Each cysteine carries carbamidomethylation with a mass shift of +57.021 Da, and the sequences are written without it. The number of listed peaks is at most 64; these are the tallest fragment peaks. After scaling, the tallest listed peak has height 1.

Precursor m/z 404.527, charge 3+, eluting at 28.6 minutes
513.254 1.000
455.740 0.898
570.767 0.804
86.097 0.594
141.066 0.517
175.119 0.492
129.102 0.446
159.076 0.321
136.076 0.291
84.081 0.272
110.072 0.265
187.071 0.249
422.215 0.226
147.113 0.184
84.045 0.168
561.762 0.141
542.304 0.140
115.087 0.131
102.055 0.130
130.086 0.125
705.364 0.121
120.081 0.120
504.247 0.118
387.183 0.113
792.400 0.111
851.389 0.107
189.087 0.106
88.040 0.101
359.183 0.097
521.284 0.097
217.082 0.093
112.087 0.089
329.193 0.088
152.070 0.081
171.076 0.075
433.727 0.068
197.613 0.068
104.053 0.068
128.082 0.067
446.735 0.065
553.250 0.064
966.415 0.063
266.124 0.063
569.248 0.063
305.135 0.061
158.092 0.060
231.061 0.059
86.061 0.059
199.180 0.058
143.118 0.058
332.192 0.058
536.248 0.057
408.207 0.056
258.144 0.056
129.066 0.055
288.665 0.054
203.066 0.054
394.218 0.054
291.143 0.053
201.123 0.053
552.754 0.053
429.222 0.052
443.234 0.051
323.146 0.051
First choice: AN(deam)DTSYIRDR
Confidence: 90%
Modified residues: deamidation on N2
Chemical formula: C49H78N16O20
Explained intensity: 57%
Bond coverage: 4 of 9
Organism: Homo sapiens
Peaks accounted for: 175.119 (y(1)), 455.740 (y(7)^2+), 513.254 (y(8)^2+), 570.767 (y(9)^2+), 187.071 (b(2)), 158.092 (y(1)-NH3), 429.222 (y(3)-NH3), 542.304 (y(4)-NH3), 705.364 (y(5)-NH3), 792.400 (y(6)-NH3), 446.735 (y(7)-H2O^2+), 504.247 (y(8)-H2O^2+), 561.762 (y(9)-H2O^2+), 159.076 (a(2)), 171.076 (int(TS-H2O)), 189.087 (int(TS)), 203.066 (int(N(deam)D-CO)), 217.082 (int(DT)), 231.061 (int(N(deam)D)), 86.097 (imm(L/I)), 88.040 (imm(D)), 112.087 (imm(R-NH3)), 136.076 (imm(Y))

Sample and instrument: Biological source: Homo sapiens. Experimental condition: material: lung tissue; clinical group: lung adenocarcinoma tumor; method: nanoLC-MS/MS, Q Exactive Plus, data-dependent, label-free. The protease here was trypsin. Ions fragmented via HCD.